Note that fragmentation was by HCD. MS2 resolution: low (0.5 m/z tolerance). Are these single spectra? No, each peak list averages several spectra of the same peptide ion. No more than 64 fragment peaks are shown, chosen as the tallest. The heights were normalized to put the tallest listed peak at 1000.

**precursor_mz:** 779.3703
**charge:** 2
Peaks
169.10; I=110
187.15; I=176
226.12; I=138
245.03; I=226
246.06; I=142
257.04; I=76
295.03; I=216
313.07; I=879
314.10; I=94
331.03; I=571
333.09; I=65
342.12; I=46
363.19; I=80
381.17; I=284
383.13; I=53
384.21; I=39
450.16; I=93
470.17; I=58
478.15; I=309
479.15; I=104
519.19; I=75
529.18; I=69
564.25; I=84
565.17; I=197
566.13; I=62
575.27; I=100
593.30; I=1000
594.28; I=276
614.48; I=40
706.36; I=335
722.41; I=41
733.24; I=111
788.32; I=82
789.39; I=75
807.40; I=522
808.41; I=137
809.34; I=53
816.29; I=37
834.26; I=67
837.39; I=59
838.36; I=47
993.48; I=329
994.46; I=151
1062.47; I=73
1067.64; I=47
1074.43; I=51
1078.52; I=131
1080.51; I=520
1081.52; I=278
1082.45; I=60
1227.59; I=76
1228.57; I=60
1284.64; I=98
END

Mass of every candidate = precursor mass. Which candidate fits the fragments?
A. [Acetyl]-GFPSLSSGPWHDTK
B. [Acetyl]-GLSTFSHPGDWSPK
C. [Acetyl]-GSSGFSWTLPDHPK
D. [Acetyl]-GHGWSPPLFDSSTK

(C)

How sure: firm
Fragment annotation: 593.30 [y5] | 313.07 [b4-H2O] | 331.03 [b4] | 807.40 [y7] | 1080.51 [y9] | 706.36 [y6] | 993.48 [y8] | 478.15 [b5] | 381.17 [y3] | 1081.52 [y9 isotope] | 594.28 [y5 isotope] | 565.17 [b6] | 187.15 [b2] | 994.46 [y8 isotope] | 226.12 [y2-H2O] | 808.41 [y7 isotope] | 733.24 [b7-H2O] | 169.10 [b2-H2O] | 575.27 [y5-H2O] | 1284.64 [y11] | 450.16 [a5] | 363.19 [y3-H2O] | 257.04 [b3-NH3] | 1227.59 [y10] | 834.26 [b8-H2O] | 566.13 [b6 isotope] | 1228.57 [y10 isotope] | 614.48 [y10++]